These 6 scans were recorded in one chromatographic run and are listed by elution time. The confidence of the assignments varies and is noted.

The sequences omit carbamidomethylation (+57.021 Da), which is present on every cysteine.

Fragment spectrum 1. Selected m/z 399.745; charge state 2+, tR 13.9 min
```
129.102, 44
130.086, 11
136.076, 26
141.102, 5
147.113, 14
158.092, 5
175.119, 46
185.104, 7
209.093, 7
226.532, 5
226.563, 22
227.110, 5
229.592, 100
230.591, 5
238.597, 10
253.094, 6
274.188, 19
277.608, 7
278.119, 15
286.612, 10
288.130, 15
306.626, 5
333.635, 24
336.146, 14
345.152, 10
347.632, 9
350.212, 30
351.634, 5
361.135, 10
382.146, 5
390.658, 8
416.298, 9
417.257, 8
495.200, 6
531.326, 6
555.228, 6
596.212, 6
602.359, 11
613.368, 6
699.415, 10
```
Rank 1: VPADIRK
Certainty: high
Mods: none
Molecular formula: C35H63N11O10
Calculated mass: 797.4759 Da
Backbone bonds with an ion: 5 of 6
Peak assignments: y1-18 129.102, y6^2 350.212, y1 147.113, y1-17 130.086, y5 602.359, y6 699.415, y3 416.298, y4 531.326

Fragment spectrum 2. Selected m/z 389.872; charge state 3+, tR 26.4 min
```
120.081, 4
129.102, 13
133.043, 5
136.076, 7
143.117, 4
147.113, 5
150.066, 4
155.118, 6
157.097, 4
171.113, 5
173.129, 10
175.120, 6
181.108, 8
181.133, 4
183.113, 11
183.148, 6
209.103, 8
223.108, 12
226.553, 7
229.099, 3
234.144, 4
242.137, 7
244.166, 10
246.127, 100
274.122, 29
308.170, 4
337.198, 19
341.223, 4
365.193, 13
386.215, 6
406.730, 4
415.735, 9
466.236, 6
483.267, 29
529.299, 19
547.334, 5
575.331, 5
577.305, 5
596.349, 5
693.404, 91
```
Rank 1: TIRDYGLDSK
Certainty: low
Peak assignments: y1-18 129.102, immonium Y 136.076, y1 147.113, y2 234.144

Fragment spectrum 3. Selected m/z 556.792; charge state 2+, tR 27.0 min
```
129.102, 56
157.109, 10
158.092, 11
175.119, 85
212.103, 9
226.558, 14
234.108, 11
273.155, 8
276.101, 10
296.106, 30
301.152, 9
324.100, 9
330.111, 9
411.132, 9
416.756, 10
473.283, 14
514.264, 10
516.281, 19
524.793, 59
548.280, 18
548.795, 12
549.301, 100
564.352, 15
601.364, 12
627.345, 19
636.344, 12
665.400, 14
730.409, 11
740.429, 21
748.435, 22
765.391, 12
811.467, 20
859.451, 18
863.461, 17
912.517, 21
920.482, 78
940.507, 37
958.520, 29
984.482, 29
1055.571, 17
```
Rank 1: KGDM[+15.9949]TYILR
Certainty: high
Mods: oxidation on M4
Molecular formula: C48H81N13O15S
Calculated mass: 1111.5696 Da
Backbone bonds with an ion: 5 of 8
Peak assignments: y1 175.119, y8-64 920.482, prec-64^2 524.793, y8 984.482, y6-64 748.435, prec-17^2 548.280, y7-64 863.461, y4 564.352, y5 665.400, y1-17 158.092, y1-18 157.109, b3 301.152, a3 273.155

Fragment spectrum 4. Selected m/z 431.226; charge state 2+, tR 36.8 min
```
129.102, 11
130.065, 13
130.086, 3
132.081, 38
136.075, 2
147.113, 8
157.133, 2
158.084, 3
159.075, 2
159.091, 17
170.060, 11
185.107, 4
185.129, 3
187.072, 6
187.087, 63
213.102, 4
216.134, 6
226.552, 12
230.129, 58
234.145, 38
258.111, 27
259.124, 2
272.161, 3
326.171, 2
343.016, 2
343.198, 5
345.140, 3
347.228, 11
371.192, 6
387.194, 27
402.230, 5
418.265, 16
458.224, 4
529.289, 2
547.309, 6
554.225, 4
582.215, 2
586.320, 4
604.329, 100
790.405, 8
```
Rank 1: AWGEALSK
Certainty: high
Mods: none
Molecular formula: C39H60N10O12
Calculated mass: 860.4392 Da
Backbone bonds with an ion: 7 of 7
Peak assignments: y6 604.329, a2 230.129, y2 234.145, y7-17^2 387.194, immonium W 159.091, y4 418.265, y1-18 129.102, y3 347.228, y7 790.405, y1 147.113, y2-18 216.134, internal-GEAL 371.192, y5 547.309, internal-GE 187.072, y6-18 586.320, y1-17 130.086, internal-AL 185.129, internal-ALS 272.161, internal-AL-28 157.133, internal-GE-28 159.075

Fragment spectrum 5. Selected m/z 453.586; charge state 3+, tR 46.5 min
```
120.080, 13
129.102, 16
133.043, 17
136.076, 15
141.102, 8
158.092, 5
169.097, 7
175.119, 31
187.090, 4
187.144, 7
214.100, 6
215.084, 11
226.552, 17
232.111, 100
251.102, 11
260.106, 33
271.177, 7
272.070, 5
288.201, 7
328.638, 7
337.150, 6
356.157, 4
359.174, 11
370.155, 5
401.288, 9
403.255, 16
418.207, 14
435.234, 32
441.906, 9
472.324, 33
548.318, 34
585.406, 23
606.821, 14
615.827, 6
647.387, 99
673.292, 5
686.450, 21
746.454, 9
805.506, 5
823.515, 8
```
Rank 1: KDYEHTLALLR
Certainty: high
Mods: none
Molecular formula: C61H99N17O18
Calculated mass: 1357.7354 Da
Backbone bonds with an ion: 8 of 10
Peak assignments: b4-17^2 260.106, y4 472.324, y1 175.119, y5 585.406, y6 686.450, y7-18^2 403.255, immonium Y 136.076, y10-18^2 606.821, y3 401.288, y7 823.515, b5-17^2 328.638, y2-17 271.177, y2 288.201, y10^2 615.827, b5^2 337.150, y7-18 805.506, y1-17 158.092, b5 673.292
Likely also present: CVVLPYR (2+, m/z 453.75): b3 359.174, y3 435.234, y4 548.318, y5 647.387, y6 746.454

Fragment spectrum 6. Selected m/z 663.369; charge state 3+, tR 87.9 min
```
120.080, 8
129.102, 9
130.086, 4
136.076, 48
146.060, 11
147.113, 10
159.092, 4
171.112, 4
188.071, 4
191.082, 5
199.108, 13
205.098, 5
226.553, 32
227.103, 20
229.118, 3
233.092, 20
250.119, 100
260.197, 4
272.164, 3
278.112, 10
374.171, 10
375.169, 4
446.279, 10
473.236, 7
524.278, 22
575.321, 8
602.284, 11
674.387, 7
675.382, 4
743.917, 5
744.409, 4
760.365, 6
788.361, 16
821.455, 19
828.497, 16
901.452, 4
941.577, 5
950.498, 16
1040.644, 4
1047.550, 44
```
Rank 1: IGTMVGELM[+15.9949]VLPLKDLSR
Certainty: fairly high
Mods: oxidation on M9
Molecular formula: C87H154N22O26S2
Calculated mass: 1987.0846 Da
Backbone bonds with an ion: 6 of 17
Peak assignments: y7 828.497, y4-17 473.236, y13^2 743.917, y8 941.577, b2 171.112, y9 1040.644, b3 272.164
Likely also present: NYPEFVEWIK (2+, m/z 662.83): y1 147.113, y2 260.197, b2 278.112, y3 446.279, y4 575.321, y5 674.387, y6 821.455, y7 950.498, y8 1047.550

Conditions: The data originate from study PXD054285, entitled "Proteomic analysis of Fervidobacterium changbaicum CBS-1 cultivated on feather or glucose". The specimen is from Fervidobacterium changbaicum. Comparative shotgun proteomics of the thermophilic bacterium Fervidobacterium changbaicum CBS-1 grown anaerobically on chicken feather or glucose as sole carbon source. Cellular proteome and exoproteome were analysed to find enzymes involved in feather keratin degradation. The sample: strain: CBS-1; genome: CP026721. Enzymatic digestion was performed using trypsin. The mass spectrometer used for acquisition was Orbitrap Exploris 480.